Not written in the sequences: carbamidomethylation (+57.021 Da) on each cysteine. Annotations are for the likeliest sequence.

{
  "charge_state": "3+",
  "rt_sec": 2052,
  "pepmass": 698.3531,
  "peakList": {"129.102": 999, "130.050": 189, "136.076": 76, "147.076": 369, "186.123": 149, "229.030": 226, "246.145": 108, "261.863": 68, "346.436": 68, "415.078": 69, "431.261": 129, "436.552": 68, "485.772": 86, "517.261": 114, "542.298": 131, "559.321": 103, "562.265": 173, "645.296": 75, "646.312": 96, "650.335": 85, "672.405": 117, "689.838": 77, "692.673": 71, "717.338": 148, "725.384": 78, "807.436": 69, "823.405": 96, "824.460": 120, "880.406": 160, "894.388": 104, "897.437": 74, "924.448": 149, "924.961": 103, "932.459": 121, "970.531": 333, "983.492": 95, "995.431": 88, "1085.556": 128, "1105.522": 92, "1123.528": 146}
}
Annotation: 147.076 (y1), 246.145 (y2), 431.261 (y4), 559.321 (y5), 672.405 (y6), 970.531 (y9), 485.772 (y9^2), 1085.556 (y10), 932.459 (y17^2), 517.261 (b5), 646.312 (b6), 717.338 (b7), 880.406 (b8), 1123.528 (b10), 562.265 (b10^2), 130.050 (y1-NH3), 542.298 (y5-NH3), 1105.522 (b10-H2O), 692.673 (precursor-NH3^3), 186.123 (int. GK), 136.076 (immonium Y)
Shortlist: {"KTATDEAYKDPSNLQGKVQ": 0.99}
Molecular formula: C89H145N25O33 | Precursor error: -3.0 ppm | Matched intensity: 53% | Bonds covered: 12 of 18 | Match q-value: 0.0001 | Protein match: Spectrin alpha chain, non-erythrocytic 1 (SPTAN1, Q13813) | Position in protein: 594-612 | Species: Homo sapiens | Measured neutral mass: 2092.037 Da | Order not shown by the fragments: K1-T2, A3-D5, P11-N13, G16-K17

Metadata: In terms of species, the sample is from Homo sapiens. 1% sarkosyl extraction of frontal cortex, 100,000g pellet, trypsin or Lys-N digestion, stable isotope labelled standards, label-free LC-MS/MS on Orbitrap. Recorded for this sample: material: frontal cortex; clinical group: Alzheimer's disease. The protein sample was treated with Lys-N for digestion. Fragmentation by HCD; spectra measured on Orbitrap Eclipse.